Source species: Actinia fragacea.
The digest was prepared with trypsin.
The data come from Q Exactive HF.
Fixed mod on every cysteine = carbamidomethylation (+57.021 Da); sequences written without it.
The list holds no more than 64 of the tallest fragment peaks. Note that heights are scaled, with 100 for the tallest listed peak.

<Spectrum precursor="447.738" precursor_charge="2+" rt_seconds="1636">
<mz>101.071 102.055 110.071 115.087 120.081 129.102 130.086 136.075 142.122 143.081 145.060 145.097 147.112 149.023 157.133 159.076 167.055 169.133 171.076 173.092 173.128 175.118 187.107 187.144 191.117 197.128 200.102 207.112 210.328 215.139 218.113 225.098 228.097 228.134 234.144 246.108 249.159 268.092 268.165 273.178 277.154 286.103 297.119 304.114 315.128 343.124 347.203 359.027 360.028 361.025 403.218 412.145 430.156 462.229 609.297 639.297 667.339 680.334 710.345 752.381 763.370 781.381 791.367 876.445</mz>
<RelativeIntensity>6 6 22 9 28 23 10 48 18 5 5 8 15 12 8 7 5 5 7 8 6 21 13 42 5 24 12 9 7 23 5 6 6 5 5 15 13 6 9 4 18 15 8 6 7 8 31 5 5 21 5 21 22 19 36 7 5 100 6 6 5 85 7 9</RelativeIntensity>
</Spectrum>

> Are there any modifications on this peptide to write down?
None.

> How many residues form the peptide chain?
Residues: 8.

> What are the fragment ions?
175.118 → y1 +R
347.203 → y3 +AT
462.229 → y4 +D
609.297 → y5 +F
680.334 → y6 +A
781.381 → y7 +T
215.139 → b2 +IT
763.370 → y7-H2O
197.128 → b2-H2O
268.165 → b3-H2O
187.144 → a2
145.097 → internal TA-CO
173.092 → internal TA
120.081 → Imm-F

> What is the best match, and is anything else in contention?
{"ITAFDATR": "99%"}

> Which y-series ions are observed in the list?
y1, y3, y4, y5, y6 and y7.

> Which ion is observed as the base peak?
The ion y6 accounts for m/z 680.334: the last 6 residues (AFDATR), charge 1+.

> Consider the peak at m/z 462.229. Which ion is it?
The ion y4 gives the peak at m/z 462.229; it corresponds to the last 4 residues (DATR), charge 1+.